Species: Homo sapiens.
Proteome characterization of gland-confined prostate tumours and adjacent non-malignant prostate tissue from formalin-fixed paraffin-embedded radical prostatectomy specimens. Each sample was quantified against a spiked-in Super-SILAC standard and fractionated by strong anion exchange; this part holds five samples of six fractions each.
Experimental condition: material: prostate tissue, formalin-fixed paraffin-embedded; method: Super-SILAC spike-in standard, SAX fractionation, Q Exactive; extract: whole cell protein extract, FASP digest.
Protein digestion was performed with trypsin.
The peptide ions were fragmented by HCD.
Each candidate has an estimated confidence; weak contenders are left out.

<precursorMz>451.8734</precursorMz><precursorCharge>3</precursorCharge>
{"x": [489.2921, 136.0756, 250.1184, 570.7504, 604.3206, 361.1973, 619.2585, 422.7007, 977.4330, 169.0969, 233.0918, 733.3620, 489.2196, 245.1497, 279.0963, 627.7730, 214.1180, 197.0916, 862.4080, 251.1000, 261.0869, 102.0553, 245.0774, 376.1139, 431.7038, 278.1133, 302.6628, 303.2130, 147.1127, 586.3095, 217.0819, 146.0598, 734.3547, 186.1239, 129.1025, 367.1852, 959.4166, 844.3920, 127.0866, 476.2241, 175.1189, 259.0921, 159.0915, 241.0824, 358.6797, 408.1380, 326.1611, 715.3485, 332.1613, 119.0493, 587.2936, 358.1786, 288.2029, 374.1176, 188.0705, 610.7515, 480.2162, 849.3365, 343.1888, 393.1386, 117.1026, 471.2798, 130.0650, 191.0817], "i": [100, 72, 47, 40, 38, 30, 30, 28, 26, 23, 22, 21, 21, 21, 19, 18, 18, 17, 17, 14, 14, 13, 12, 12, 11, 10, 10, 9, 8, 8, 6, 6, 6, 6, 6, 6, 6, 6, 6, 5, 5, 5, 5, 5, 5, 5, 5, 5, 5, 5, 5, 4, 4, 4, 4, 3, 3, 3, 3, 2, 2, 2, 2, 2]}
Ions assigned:
- y1 +K, 147.1127
- y2 +R, 303.2130
- y3 +W, 489.2921
- y3^2, 245.1497
- y4 +N[+0.9840], 604.3206
- y4^2, 302.6628
- y5 +E, 733.3620
- y5^2, 367.1852
- y6 +E, 862.4080
- y6^2, 431.7038
- y7 +D, 977.4330
- y7^2, 489.2196
- y8^2 +Y, 570.7504
- y9^2 +N, 627.7730
- b2 +VN, 214.1180
- y1-H2O, 129.1025
- y3-H2O, 471.2798
- y4-H2O, 586.3095
- y4-NH3, 587.2936
- y5-H2O, 715.3485
- y5-H2O^2, 358.1786
- y6-H2O, 844.3920
- y6-H2O^2, 422.7007
- y7-H2O, 959.4166
- y7-H2O^2, 480.2162
- y9-NH3^2, 619.2585
- b2-NH3, 197.0916
- a2, 186.1239
- internal DE-CO, 217.0819
- internal EE-H2O, 241.0824
- internal DE, 245.0774
- internal NY-CO, 250.1184
- internal YD-CO, 251.1000
- internal EE, 259.0921
- internal NY, 278.1133
- internal YD, 279.0963
- internal WR, 343.1888
- internal DEE, 374.1176
- internal NYD, 393.1386
- internal YDE, 408.1380
- immonium E, 102.0553
- immonium Y, 136.0756
- immonium W, 159.0915
Call: VNYDEEN[+0.9840]WRK (99%)
PTMs: deamidation on N7
Theoretical neutral mass: 1352.5997 Da
Precursor mass error: -1.0 ppm
Matched intensity: 81%
Protein's organism: Homo sapiens
Precursor neutral mass: 1352.598 Da
Residues whose order the peaks leave open: none